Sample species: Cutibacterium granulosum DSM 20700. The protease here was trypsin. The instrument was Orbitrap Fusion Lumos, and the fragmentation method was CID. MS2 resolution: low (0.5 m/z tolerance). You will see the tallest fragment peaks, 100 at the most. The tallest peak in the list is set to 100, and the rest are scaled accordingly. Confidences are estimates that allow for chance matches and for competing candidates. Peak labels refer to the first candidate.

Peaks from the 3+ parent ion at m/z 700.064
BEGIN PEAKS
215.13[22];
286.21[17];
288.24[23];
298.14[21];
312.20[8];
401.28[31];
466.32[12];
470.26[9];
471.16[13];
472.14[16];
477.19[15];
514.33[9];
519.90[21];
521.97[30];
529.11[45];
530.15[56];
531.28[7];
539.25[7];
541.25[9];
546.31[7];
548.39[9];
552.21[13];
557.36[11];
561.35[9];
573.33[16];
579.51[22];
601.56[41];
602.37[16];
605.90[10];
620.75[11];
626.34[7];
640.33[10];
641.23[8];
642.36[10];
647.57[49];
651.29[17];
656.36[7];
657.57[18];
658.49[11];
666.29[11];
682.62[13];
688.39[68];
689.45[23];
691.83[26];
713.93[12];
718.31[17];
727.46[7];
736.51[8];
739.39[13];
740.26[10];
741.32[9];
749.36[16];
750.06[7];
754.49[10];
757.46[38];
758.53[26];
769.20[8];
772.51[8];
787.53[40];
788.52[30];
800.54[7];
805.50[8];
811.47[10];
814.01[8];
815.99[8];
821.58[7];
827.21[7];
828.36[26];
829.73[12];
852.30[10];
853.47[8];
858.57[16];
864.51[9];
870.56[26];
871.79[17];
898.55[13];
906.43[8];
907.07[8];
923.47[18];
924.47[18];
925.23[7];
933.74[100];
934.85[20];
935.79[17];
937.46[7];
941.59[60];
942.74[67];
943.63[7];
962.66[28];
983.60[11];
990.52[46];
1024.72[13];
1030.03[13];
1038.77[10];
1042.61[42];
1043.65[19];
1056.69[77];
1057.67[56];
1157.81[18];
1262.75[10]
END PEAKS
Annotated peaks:
288.24	y2
401.28	y3
601.56	y5
688.39	y6
787.53	y7
858.57	y8
1056.69	y10
529.11	y10++
1157.81	y11
579.51	y11++
814.01	y16++
907.07	y18++
942.74	y19++
215.13	b2
286.21	b3
757.46	b8
870.56	b9
941.59	b10
1042.61	b11
521.97	b11++
656.36	b14++
749.36	b16++
962.66	b20++
933.74	y19-H2O++
640.33	b7-H2O
739.39	b8-H2O
561.35	b12-H2O++
647.57	b14-H2O++
602.37	y5 isotope
689.45	y6 isotope
1043.65	b11 isotope
1057.67	y10 isotope
Peptide candidates:
- TLAADSVVLATPTAVSAELLR | very strong
Monoisotopic mass: 2097.1681 Da | Protein match: Amine oxidase domain-containing protein (L860_12805, A0A9X5LRW5) | Protein's organism: Cutibacterium granulosum | Neutral mass: 2097.170 Da | Residues the ladder does not order: T1-L2, A4-D5, S6-V8, P12-T13, A17-E18